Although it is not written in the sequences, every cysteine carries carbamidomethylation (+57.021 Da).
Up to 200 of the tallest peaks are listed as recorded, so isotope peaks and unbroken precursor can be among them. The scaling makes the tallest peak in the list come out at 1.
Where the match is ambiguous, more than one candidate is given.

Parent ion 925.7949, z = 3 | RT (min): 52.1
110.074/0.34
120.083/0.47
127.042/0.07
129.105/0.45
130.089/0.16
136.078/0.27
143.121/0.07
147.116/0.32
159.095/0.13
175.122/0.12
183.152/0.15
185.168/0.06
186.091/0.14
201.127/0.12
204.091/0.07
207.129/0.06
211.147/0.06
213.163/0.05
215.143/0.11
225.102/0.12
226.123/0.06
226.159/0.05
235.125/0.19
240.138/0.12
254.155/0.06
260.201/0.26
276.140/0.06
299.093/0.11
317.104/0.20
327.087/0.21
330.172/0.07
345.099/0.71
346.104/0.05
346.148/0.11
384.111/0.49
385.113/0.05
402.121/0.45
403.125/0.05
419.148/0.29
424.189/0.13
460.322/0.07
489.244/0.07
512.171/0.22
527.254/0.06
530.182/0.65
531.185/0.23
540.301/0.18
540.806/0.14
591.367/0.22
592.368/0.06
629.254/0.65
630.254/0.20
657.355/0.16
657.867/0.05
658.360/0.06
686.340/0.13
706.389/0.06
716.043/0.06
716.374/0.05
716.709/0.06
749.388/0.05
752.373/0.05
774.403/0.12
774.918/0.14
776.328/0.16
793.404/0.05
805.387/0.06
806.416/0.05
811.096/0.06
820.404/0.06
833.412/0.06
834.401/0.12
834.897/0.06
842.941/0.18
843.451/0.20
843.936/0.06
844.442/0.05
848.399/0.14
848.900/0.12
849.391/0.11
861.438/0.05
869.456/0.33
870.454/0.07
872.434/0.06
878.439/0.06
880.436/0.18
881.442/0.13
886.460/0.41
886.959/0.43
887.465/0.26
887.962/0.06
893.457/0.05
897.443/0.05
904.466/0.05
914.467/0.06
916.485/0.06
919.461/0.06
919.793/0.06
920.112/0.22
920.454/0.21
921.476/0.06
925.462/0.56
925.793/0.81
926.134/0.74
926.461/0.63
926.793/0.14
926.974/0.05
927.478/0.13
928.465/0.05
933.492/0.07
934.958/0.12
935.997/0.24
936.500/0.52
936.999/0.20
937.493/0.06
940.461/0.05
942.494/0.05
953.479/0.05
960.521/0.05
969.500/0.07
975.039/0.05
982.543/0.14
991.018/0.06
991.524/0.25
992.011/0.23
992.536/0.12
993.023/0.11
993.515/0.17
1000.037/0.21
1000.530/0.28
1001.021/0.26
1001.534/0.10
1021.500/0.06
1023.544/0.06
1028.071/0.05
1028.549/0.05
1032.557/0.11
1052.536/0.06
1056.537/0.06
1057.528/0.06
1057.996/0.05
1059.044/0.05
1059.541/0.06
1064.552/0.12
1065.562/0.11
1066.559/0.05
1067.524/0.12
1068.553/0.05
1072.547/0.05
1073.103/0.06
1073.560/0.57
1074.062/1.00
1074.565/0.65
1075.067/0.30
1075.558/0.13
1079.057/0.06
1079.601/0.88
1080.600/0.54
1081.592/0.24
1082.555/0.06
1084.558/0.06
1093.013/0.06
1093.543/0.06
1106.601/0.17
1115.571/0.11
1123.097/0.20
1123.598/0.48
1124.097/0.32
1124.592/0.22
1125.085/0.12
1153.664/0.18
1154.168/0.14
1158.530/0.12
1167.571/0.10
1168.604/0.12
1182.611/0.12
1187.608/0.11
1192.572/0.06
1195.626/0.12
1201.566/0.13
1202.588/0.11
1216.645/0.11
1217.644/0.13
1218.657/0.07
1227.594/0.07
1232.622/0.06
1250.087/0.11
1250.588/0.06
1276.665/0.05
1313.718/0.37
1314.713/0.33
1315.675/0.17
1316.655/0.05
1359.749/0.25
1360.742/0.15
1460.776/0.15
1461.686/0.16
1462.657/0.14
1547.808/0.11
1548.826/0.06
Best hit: EDTGQVFQVSHSFPHPLYDMSLLK
Confidence: confident
Modifications: none
Formula: C126H187N31O38S
Error: +9.2 ppm
Explained intensity: 51%
Protein: Prostate-specific antigen (KLK3, P07288)
Organism: Homo sapiens
Stretches of unproven order: E1-D2, T3-Q5, S21-L22
Assignments: 1074.062 = y18++ isotope | 1079.601 = y9 | 925.793 = p+++ | 926.134 = p+++ isotope | 1074.565 = y18++ 2nd isotope | 926.461 = p+++ 2nd isotope | 1073.560 = y18++ | 1080.600 = y9 isotope | 936.500 = y16++ isotope | 1123.598 = y19++ isotope | 120.083 = imm F | 129.105 = y1-H2O | 886.959 = y15++ isotope | 886.460 = y15++ | 1313.718 = y11 | 110.074 = imm H | 869.456 = y7 | 1314.713 = y11 isotope | 147.116 = y1 | 1124.097 = y19++ 2nd isotope | 1075.067 = y18++ 3rd isotope | 1000.530 = y17++ isotope | 136.078 = imm Y | 260.201 = y2 | 887.465 = y15++ 2nd isotope | 991.524 = y17-NH3++ | 935.997 = y16++ | 1124.592 = y19++ 3rd isotope | 591.367 = y5 | 920.112 = p-NH3+++ | 1000.037 = y17++ | 920.454 = p-NH3+++ isotope | 1123.097 = y19++ | 936.999 = y16++ 2nd isotope | 842.941 = y14++ | 540.301 = y9++ | 130.089 = y1-NH3 | 657.355 = y11++ | 1460.776 = y12 | 540.806 = y9++ isotope | 1462.657 = b13 | 982.543 = y8 | 926.793 = p+++ 3rd isotope | 927.478 = y16-NH3++ | 1217.644 = y10 isotope | 1158.530 = b20++ | 774.403 = y13++ | 1064.552 = y18-H2O++ | 1250.087 = b22-NH3++ | 1216.645 = y10 | 1547.808 = y13 | 1218.657 = y10 2nd isotope | 870.454 = y7 isotope | 489.244 = internal PLYD | 460.322 = y4 | 706.389 = y6 | 592.368 = y5 isotope | 1250.588 = b22-NH3++ isotope | 937.493 = y16++ 3rd isotope | 887.962 = y15++ 3rd isotope | 991.018 = y17-H2O++ | 1093.013 = b19++ | 844.442 = y22+++ | 897.443 = b16++

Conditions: Taxon: Homo sapiens. Fragmented using HCD.